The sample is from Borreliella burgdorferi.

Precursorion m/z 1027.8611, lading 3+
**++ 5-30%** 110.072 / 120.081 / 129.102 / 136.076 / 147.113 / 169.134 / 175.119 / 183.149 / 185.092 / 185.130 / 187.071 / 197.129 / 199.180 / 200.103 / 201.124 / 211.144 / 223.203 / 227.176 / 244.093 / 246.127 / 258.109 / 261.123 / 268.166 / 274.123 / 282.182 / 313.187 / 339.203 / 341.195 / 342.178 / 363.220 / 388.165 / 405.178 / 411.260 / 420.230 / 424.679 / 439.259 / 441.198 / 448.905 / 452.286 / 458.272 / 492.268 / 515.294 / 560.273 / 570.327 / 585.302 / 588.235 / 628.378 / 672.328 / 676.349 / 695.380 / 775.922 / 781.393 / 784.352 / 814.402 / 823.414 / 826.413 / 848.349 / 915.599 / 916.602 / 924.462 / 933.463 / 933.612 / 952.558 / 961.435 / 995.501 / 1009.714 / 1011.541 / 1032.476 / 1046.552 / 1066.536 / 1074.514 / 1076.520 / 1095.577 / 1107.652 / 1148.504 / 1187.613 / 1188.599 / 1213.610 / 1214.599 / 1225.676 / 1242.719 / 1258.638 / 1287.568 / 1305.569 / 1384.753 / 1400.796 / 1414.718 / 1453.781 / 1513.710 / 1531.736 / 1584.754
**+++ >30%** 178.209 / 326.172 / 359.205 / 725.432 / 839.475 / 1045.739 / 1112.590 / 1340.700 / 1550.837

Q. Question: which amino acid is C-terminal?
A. Arginine, R.

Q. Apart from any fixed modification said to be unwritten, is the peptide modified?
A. Yes, this peptide carries oxidation on M7 and carbamidomethylation on C19.

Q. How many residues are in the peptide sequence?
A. A total of 28 residues.

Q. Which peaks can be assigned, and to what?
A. y1 (175.12), y3 (359.21), y4 (458.27), y5 (515.29), y6 (628.38), y7 (725.43), y7^2+ (363.22), y8 (839.48), y9 (952.56), y10 (1112.59), y11 (1225.68), y12 (1340.70), y13 (1453.78), y14 (1550.84), y14^2+ (775.92), b2 (227.18), b7 (814.40), b9 (1074.51), b10 (1187.61), b11 (1258.64), b14 (1531.74), y3-18 (341.20), y3-17 (342.18), a2 (199.18), PV-28 internal (169.13), LP-28 internal (183.15), PS internal (185.09), LA internal (185.13), AD internal (187.07), PV internal (197.13), LP internal (211.14), ADG internal (244.09), IC[Carbamidomethyl]-28 internal (246.13), PY internal (261.12), PLG internal (268.17), IC[Carbamidomethyl] internal (274.12), PVE internal (326.17), C[Carbamidomethyl]LN internal (388.17), LPVE internal (439.26), PVED internal (441.20), PYLAD internal (560.27), PVEDM[Oxidation] internal (588.24), immonium Y (136.08), b10 13C (1188.60)

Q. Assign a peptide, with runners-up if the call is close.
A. ILPVEDM[Oxidation]PYLADGTPLDIC[Carbamidomethyl]LNPLGVPSR
Estimated confidence: 0.99

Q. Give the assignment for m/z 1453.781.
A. Identity of m/z 1453.781: y13 - the last 13 residues (LDICLNPLGVPSR), charge 1+.